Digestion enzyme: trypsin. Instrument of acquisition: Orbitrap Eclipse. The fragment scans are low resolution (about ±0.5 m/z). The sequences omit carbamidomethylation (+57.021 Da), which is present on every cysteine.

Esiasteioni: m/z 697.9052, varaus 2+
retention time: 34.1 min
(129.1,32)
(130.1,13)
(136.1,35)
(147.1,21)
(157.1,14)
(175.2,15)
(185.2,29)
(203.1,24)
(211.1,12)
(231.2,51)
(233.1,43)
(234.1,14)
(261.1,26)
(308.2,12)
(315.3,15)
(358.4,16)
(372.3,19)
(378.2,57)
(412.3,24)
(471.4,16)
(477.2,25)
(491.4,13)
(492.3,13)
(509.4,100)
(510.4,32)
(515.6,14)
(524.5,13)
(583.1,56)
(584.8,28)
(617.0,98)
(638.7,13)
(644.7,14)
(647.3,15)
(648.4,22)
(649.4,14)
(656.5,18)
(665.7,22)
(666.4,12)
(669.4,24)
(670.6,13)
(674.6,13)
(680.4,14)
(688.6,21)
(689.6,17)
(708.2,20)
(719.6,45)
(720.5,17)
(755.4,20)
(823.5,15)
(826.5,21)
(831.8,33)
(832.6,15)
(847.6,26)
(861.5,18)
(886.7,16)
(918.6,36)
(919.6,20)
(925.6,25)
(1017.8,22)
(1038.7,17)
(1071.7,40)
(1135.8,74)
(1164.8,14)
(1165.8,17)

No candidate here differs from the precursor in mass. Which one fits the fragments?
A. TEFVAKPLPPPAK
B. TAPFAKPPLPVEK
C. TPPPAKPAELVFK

Candidate A: TEFVAKPLPPPAK. Matched b and y ion counts: 16 for A, 4 for B and 3 for C.

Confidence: almost certain
Peaks accounted for: 129.1 (y1-H2O), 147.1 (y1), 203.1 (a2), 231.2 (b2), 315.3 (y3), 378.2 (b3), 412.3 (y4), 477.2 (b4), 491.4 (y5-H2O), 492.3 (y5-NH3 or b9++), 509.4 (y5), 510.4 (y5 isotope), 583.1 (y11++), 719.6 (y7), 720.5 (y7 isotope), 847.6 (y8), 886.7 (b8), 918.6 (y9), 919.6 (y9 isotope), 1017.8 (y10), 1164.8 (y11)